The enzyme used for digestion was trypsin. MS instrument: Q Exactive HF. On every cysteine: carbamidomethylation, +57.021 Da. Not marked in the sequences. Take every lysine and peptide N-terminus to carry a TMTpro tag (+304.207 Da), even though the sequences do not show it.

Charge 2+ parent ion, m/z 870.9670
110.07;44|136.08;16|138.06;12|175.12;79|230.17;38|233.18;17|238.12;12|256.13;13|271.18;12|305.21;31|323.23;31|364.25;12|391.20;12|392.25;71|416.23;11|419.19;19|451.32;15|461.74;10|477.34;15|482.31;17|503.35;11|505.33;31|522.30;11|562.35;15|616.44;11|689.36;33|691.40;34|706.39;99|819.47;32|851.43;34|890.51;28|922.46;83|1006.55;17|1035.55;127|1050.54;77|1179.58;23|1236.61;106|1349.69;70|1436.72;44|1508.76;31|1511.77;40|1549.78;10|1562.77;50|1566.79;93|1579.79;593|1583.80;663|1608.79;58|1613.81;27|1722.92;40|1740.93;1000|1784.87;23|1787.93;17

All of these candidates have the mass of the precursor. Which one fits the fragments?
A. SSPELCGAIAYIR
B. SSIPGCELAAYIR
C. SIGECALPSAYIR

The answer is SIGECALPSAYIR, option C. Matched b and y ions per candidate: 5 for A, 5 for B and 16 for C.

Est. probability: 99%
Fragment ions:
| m/z | ion |
|---|---|
| 1740.93 | prec |
| 1035.55 | b7 |
| 1236.61 | y11 |
| 706.39 | y6 |
| 922.46 | b6 |
| 175.12 | y1 |
| 1050.54 | y9 |
| 392.25 | b1 |
| 1349.69 | y12 |
| 851.43 | b5 |
| 691.40 | b4 |
| 689.36 | y6-NH3 |
| 819.47 | y7 |
| 505.33 | b2 |
| 305.21 | cleaved tag |
| 890.51 | y8 |
| 1179.58 | y10 |
| 419.19 | int PSAY |
| 136.08 | Imm-Y |
| 562.35 | b3 |
| 477.34 | a2 |
| 256.13 | int PSA |
| 238.12 | int PSA-H2O |
| 364.25 | a1 |
| 271.18 | y2-NH3 |
| 522.30 | y4 |